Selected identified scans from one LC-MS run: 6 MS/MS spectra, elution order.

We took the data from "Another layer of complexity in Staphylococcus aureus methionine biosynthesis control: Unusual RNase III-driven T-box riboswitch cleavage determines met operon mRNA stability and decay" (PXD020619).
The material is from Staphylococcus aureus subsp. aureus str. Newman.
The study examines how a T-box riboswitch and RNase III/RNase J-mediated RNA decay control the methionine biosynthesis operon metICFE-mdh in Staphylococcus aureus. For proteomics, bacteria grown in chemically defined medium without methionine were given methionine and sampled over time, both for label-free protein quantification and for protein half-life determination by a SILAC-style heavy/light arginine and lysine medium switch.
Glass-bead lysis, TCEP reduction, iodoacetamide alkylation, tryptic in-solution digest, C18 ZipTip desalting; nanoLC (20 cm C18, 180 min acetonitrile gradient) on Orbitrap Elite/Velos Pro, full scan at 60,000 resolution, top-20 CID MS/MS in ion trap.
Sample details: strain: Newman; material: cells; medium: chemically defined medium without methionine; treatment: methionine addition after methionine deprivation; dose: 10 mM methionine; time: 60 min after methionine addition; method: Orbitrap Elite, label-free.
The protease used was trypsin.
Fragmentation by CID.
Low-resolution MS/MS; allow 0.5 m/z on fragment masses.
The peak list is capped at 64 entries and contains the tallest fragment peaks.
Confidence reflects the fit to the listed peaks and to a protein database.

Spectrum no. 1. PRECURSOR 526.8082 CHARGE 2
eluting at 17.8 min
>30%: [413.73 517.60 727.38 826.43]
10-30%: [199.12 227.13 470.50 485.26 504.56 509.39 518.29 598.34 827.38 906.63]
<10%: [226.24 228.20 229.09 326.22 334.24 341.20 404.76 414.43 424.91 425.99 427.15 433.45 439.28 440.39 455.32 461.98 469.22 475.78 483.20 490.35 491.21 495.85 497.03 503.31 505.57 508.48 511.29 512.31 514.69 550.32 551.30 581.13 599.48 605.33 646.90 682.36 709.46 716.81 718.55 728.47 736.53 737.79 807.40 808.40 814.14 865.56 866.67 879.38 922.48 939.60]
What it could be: {"IIVESGHAVK": "confident"}
What each peak is: 511.29 -> y5+, 598.34 -> y6+, 727.38 -> y7+, 826.43 -> y8+, 413.73 -> y8++, 939.60 -> y9+, 470.50 -> y9++, 227.13 -> b2+, 326.22 -> b3+, 455.32 -> b4+, 736.53 -> b7+, 807.40 -> b8+, 906.63 -> b9+, 922.48 -> y9-NH3+, 199.12 -> a2+, 517.60 -> p-H2O++, 512.31 -> y5+ iso1, 728.47 -> y7+ iso1, 827.38 -> y8+ iso1

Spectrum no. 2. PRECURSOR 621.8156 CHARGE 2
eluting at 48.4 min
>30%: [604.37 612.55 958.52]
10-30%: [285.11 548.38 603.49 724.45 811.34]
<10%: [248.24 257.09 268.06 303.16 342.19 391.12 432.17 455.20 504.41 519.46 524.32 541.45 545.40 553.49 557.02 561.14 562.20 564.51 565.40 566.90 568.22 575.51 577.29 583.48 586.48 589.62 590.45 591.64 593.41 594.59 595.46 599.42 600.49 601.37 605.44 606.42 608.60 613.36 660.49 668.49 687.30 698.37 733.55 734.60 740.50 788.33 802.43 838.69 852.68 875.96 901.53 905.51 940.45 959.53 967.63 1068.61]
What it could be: {"FHGLQDIEQR": "confident"}
What each peak is: 303.16 -> y2+, 432.17 -> y3+, 545.40 -> y4+, 788.33 -> y6+, 901.53 -> y7+, 958.52 -> y8+, 548.38 -> y9++, 285.11 -> b2+, 342.19 -> b3+, 455.20 -> b4+, 698.37 -> b6+, 811.34 -> b7+, 1068.61 -> b9+, 565.40 -> b5-H2O+, 257.09 -> a2+, 612.55 -> p-H2O++, 959.53 -> y8+ iso1

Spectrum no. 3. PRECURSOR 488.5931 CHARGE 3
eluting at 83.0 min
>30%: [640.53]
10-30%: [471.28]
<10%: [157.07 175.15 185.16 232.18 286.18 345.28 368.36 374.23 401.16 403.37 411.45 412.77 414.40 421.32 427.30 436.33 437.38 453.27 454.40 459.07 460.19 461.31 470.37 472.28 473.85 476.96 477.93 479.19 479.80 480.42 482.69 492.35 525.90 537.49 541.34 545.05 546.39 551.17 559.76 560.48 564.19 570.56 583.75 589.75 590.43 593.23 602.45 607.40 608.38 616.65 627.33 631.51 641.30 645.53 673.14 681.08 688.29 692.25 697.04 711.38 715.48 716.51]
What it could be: {"AITQWEKDFLGR": "confident"}
What each peak is: 175.15 -> y1+, 232.18 -> y2+, 345.28 -> y3+, 607.40 -> y5+, 368.36 -> y6++, 525.90 -> y8++, 640.53 -> y10++, 185.16 -> b2+, 286.18 -> b3+, 560.48 -> b9++, 608.38 -> y5+ iso1

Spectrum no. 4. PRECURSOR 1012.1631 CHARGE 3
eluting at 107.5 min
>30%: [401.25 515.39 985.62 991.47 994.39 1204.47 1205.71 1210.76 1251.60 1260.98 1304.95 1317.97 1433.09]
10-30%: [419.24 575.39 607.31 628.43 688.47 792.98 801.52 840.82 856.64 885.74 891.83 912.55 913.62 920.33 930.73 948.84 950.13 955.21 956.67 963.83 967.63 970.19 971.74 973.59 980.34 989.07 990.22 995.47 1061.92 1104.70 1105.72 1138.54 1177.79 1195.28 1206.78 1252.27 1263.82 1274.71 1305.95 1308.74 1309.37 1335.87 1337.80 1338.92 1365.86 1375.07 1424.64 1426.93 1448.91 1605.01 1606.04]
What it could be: {"VANEAVQEAGKISEGTIC(+57.02)YTGDILNPER": "fairly confident"}
What each peak is: 401.25 -> y3+, 515.39 -> y4+, 628.43 -> y5+, 856.64 -> y7+, 1177.79 -> y10+, 1337.80 -> y11+, 1433.09 -> y26++, 912.55 -> b9+, 1210.76 -> b12+, 1426.93 -> b14+, 792.98 -> b16++, 1204.47 -> b23++, 1260.98 -> b24++, 1317.97 -> b25++, 1195.28 -> b23-H2O++, 1308.74 -> b25-H2O++, 1061.92 -> b20++ or y19++, 1338.92 -> y11+ iso1

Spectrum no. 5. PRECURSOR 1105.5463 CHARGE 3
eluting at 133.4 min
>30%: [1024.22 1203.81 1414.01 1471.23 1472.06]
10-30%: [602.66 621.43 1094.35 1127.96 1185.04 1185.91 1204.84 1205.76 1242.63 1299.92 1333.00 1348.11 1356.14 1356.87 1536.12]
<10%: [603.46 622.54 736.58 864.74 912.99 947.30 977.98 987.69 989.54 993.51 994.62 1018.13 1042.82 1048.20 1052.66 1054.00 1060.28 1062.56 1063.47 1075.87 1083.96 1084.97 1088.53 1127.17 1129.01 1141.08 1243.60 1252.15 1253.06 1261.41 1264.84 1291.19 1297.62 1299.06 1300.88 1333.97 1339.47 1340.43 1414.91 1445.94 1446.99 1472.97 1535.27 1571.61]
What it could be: {"FVKDDLNDDFETSLTELEPLEKDAYIVR": "fairly confident"}
What each peak is: 621.43 -> y5+, 736.58 -> y6+, 864.74 -> y7+, 993.51 -> y8+, 1203.81 -> y10+, 602.66 -> y10++, 1333.00 -> y11+, 1445.94 -> y12+, 1127.17 -> y19++, 1185.04 -> y20++, 1356.14 -> y23++, 1062.56 -> b9+, 1348.11 -> b23++, 622.54 -> y5+ iso1, 1063.47 -> b9+ iso1, 1204.84 -> y10+ iso1, 1333.97 -> y11+ iso1, 1446.99 -> y12+ iso1

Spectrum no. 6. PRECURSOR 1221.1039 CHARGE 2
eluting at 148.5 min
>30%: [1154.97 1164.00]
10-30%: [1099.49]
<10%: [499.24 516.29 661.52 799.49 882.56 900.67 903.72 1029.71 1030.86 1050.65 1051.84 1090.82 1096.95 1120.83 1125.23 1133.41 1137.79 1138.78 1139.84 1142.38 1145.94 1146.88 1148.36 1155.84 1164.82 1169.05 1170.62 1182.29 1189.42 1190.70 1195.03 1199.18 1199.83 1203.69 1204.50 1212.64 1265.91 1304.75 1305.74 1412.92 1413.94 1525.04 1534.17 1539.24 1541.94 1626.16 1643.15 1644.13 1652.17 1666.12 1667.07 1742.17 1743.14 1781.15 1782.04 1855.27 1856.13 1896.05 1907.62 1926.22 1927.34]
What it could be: {"DERDALVTEFQSFLENTATVR": "confident"}
What each peak is: 661.52 -> y6+, 903.72 -> y8+, 1137.79 -> y10+, 1412.92 -> y12+, 1541.94 -> y13+, 1643.15 -> y14+, 1742.17 -> y15+, 1926.22 -> y17+, 1099.49 -> y19++, 1164.00 -> y20++, 516.29 -> b4+, 799.49 -> b7+, 900.67 -> b8+, 1029.71 -> b9+, 1304.75 -> b11+, 1781.15 -> b15+, 1154.97 -> y20-H2O++, 1030.86 -> b9+ iso1, 1138.78 -> y10+ iso1, 1305.74 -> b11+ iso1, 1413.94 -> y12+ iso1, 1644.13 -> y14+ iso1, 1743.14 -> y15+ iso1, 1782.04 -> b15+ iso1, 1927.34 -> y17+ iso1